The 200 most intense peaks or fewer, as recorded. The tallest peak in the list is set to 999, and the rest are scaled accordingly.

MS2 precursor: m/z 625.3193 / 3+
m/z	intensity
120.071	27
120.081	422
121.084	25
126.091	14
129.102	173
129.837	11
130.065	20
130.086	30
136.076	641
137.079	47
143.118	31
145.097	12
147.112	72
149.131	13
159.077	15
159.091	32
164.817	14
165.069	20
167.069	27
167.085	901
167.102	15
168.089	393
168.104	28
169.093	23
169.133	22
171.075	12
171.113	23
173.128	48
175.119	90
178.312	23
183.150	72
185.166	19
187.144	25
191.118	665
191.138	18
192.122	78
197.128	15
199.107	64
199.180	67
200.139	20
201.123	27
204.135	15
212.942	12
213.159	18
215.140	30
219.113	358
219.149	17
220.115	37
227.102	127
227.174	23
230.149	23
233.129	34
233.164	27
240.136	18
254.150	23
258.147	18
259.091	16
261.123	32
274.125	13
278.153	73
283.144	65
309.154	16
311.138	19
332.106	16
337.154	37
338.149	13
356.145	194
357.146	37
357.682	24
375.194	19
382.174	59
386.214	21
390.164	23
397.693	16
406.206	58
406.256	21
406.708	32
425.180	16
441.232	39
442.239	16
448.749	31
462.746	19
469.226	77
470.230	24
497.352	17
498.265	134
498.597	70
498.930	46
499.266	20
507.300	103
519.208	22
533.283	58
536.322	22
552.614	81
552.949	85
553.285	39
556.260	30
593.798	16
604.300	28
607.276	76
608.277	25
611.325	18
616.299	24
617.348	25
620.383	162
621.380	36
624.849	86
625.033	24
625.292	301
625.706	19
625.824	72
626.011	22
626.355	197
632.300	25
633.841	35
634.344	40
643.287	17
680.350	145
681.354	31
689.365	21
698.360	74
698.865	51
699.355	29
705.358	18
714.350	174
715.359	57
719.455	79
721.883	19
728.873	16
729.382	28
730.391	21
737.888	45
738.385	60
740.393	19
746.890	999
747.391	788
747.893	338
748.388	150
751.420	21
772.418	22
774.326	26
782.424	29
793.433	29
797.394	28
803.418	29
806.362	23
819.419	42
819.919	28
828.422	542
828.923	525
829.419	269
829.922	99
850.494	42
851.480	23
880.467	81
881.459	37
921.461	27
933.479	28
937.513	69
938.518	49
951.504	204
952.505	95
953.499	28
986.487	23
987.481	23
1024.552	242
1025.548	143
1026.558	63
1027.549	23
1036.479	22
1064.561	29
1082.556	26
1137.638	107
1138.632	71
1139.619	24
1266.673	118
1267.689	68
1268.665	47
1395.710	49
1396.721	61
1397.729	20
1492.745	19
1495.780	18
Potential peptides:
1. AFYPEEISSMVLTKMK	0.99
Mods: none | Molecular formula: C85H136N18O25S2 | Error: -0.3 ppm | Intensity explained: 64% | Bonds covered: 14 of 15 | From protein: Heat shock 70 kDa protein 1A (HSPA1A, P0DMV8)
Fragment assignments: 120.081 F immonium, 121.084 F immonium isotope, 129.102 y1-H2O, 130.086 y1-NH3, 136.076 Y immonium, 137.079 Y immonium isotope, 147.112 y1, 173.128 internal IS-CO, 185.166 internal VL-CO, 187.144 internal LT-CO, 191.118 a2, 192.122 a2 isotope, 197.128 internal LT-H2O, 199.107 internal PE-CO, 201.123 internal IS, 213.159 internal VL, 215.140 internal LT, 219.113 b2, 220.115 b2 isotope, 227.102 internal PE, 230.149 internal TK, 254.150 y4++, 259.091 internal EE, 261.123 y2-NH3, 278.153 y2, 283.144 internal FY-CO, 311.138 internal FY, 356.145 internal PEE, 357.146 internal PEE isotope, 382.174 b3, 390.164 internal YPE, 406.256 y3, 469.226 internal PEEI, 470.230 internal PEEI isotope, 498.265 y13+++, 498.597 y13+++ isotope, 498.930 y13+++ 2nd isotope, 499.266 y13+++ 3rd isotope, 507.300 y4, 519.208 internal YPEE, 552.614 y14+++, 552.949 y14+++ isotope, 553.285 y14+++ 2nd isotope, 556.260 internal PEEIS, 620.383 y5, 633.841 y11++, 634.344 y11++ isotope, 689.365 y12-H2O++, 698.360 y12++, 698.865 y12++ isotope, 719.455 y6, 737.888 y13-H2O++, 738.385 y13-NH3++, 746.890 y13++, 747.391 y13++ isotope, 747.893 y13++ 2nd isotope, 819.419 y14-H2O++, 819.919 y14-H2O++ isotope, 828.422 y14++, 828.923 y14++ isotope, 829.419 y14++ 2nd isotope, 829.922 y14++ 3rd isotope, 850.494 y7, 937.513 y8, 938.518 y8 isotope, 1024.552 y9, 1025.548 y9 isotope, 1026.558 y9 2nd isotope, 1137.638 y10, 1138.632 y10 isotope, 1266.673 y11, 1395.710 y12, 1396.721 y12 isotope, 1397.729 y12 2nd isotope, 1492.745 y13

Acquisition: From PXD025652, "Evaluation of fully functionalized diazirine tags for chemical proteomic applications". Species: Homo sapiens. Proteins were subjected to digestion with trypsin. Instrument and fragmentation method: Orbitrap Fusion Lumos, HCD.